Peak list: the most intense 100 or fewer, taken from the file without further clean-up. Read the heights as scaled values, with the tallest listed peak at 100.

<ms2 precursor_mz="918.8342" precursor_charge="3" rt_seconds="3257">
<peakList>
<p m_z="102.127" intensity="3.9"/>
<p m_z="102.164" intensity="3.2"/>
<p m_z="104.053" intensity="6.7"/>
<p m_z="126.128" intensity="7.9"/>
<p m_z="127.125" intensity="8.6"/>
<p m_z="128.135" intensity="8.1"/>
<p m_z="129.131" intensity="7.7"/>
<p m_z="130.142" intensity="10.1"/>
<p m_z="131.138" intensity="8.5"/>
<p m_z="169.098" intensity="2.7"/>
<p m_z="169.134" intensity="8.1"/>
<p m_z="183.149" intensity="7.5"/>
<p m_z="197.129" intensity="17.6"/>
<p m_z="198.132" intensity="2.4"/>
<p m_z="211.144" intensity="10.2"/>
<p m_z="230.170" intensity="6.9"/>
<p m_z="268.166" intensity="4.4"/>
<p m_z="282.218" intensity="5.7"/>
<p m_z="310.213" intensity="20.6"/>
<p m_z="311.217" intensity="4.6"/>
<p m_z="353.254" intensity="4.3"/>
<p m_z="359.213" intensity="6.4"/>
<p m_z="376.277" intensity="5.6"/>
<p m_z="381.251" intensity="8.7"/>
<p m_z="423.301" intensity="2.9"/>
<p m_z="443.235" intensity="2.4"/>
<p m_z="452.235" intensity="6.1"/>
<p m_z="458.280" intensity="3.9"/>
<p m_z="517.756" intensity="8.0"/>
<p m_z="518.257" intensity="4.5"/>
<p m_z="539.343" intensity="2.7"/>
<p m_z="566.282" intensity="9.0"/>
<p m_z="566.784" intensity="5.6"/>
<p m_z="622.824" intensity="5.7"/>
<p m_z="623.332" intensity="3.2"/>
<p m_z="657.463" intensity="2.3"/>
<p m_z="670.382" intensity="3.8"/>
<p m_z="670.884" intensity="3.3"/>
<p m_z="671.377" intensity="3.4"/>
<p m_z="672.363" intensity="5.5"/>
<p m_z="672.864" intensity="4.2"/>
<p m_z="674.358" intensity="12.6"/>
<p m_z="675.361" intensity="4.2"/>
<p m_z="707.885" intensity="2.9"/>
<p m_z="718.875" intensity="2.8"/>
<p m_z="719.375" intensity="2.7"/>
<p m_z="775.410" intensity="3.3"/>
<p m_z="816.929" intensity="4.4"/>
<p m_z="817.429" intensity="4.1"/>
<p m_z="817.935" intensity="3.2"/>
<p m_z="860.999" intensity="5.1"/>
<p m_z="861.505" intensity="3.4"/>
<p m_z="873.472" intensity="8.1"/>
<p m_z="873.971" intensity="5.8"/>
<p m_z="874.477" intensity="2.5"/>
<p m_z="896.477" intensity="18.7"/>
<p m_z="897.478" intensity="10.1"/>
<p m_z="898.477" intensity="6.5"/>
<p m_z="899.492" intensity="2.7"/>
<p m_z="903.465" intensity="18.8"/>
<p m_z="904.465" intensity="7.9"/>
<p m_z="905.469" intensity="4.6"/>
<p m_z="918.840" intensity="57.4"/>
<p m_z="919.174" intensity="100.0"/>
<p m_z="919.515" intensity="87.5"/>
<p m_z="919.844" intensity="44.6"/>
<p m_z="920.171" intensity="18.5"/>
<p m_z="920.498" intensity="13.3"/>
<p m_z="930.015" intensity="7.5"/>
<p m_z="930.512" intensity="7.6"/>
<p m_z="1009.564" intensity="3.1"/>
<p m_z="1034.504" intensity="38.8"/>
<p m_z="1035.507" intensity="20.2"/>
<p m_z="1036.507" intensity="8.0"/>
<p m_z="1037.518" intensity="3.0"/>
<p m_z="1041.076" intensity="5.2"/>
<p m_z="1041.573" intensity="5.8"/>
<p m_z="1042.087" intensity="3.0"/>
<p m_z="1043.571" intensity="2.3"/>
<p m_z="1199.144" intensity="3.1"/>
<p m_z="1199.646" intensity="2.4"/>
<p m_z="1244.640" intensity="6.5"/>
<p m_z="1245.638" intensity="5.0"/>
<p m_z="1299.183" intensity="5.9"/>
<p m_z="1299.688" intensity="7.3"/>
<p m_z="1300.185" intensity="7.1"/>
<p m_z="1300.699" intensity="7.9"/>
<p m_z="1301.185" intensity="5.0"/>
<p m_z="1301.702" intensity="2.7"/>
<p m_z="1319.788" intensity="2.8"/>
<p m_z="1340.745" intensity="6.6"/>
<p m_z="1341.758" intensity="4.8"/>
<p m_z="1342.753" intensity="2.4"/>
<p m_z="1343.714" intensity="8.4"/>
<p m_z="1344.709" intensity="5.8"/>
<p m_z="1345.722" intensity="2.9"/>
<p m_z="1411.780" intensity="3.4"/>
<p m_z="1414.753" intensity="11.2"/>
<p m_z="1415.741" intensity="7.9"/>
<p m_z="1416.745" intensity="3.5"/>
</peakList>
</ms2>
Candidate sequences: no reliable match

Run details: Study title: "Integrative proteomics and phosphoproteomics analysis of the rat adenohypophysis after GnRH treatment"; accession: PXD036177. The sample originates from Rattus norvegicus. Conditions of this sample: material: adenohypophysis; multiplexed conditions: negative control and GnRH (gonadorelin) treated. Digestion enzyme: trypsin. How were the spectra acquired? On Q Exactive HF, using HCD.